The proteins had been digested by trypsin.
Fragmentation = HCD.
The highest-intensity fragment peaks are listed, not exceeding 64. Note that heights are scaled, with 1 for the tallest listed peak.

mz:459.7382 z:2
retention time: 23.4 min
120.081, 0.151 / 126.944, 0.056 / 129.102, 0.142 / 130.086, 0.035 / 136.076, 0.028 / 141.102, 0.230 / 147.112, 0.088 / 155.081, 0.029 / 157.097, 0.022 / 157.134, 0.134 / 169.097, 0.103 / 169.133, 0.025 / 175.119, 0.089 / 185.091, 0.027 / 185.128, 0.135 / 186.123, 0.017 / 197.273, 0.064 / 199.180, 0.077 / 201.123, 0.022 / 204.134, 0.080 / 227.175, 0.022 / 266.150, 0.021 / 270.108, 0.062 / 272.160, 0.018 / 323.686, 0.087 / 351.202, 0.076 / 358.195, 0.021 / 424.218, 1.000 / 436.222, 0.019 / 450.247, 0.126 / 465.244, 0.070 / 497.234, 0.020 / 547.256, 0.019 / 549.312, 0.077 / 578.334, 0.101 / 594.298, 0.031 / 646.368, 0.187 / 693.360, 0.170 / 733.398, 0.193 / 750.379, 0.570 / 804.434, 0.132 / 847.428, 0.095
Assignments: 147.112 -> y1, 204.134 -> y2, 351.202 -> y3, 465.244 -> y4, 578.334 -> y5, 693.360 -> y6, 750.379 -> y7, 847.428 -> y8, 424.218 -> y8 2+, 169.097 -> b2, 129.102 -> y1-H2O, 130.086 -> y1-NH3, 186.123 -> y2-H2O, 436.222 -> b5-H2O, 141.102 -> a2, 155.081 -> internal PG, 270.108 -> internal PGD, 497.234 -> internal PGDLN, 120.081 -> immonium F
Interpretation: APGDLNFGK (prob. 0.99)
Mods: none
Formula: C41H63N11O13
Calculated monoisotopic mass: 917.4607 Da
Mass error: +1.3 ppm
Share of listed intensity explained: 65%
Cleavages seen: 8 of 8
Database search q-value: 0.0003
Probably co-isolated: IASPVFQR (2+), giving 175.119 -> y1, 185.128 -> b2, 272.160 -> b3, 450.247 -> y3, 549.312 -> y4, 646.368 -> y5, 733.398 -> y6, 804.434 -> y7